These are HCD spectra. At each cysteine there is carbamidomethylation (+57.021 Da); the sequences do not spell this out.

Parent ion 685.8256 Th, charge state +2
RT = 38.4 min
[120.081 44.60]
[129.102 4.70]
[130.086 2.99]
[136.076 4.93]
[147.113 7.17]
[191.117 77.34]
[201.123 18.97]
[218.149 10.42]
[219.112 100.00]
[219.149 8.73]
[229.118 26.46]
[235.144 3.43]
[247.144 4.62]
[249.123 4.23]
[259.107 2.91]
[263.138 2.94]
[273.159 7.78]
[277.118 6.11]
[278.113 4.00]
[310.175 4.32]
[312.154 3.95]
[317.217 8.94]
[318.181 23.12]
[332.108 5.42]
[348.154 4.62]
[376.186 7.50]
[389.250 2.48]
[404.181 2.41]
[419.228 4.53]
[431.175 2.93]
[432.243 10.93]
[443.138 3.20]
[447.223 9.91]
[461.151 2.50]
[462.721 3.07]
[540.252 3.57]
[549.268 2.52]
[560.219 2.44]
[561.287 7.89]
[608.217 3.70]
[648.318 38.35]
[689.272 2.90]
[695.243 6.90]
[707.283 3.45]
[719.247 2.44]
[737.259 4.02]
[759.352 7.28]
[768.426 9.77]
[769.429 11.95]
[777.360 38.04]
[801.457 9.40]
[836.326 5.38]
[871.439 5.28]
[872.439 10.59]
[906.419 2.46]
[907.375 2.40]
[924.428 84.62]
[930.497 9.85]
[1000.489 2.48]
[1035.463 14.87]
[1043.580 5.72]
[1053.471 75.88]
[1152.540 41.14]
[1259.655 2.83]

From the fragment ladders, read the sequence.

From precursor m/z 685.8256 and charge 2+, the neutral mass comes to 1369.637 Da.

y series, reading in from the C-terminus, initial value water plus a proton (19.018):
y1 147.113: +128.095 = K
y2 218.149: +71.036 = A
y3 317.217: +99.068 = V
y4 432.243: +115.026 = D
y5 561.287: +129.044 = E
y6 648.318: +87.031 = S
y7 777.360: +129.042 = E
y8 924.428: +147.068 = F
y9 1053.471: +129.043 = E
y10 1152.540: +99.069 = V
MH+ minus the last y ion: 218.10 = possibly A + F

b series | from N-terminus | start H+ (1.007):
b2 219.112: +218.105 = possibly A + F
b3 318.181: +99.069 = V
b4 447.223: +129.042 = E

Putting the steps together: [218.105 Da]VEFESEDVAK. This is not a full sequence.

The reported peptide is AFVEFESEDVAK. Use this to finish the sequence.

218.105 Da is AF, whose residues add up to 218.106.
Calculated mass 1369.640 Da; observed 1369.637 Da.

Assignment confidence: secure, 99%
Peak annotations:
Imm-F	120.081
y1-H2O	129.102
y1-NH3	130.086
y1	147.113
a2	191.117
y2-NH3	201.123
y2	218.149
b2	219.112
int FV-CO	219.149
int VE	229.118
int FV	247.144
int EF-CO	249.123
int EF-H2O	259.107
int EF	277.118
y3	317.217
b3	318.181
int SED	332.108
int FVE	376.186
a4	419.228
int SEDV	431.175
y4	432.243
b4	447.223
int ESED	461.151
y8++	462.721
y5	561.287
y6	648.318
y7-H2O	759.352
y7	777.360
y8-H2O	906.419
y8	924.428
y9-H2O	1035.463
y9	1053.471
y10	1152.540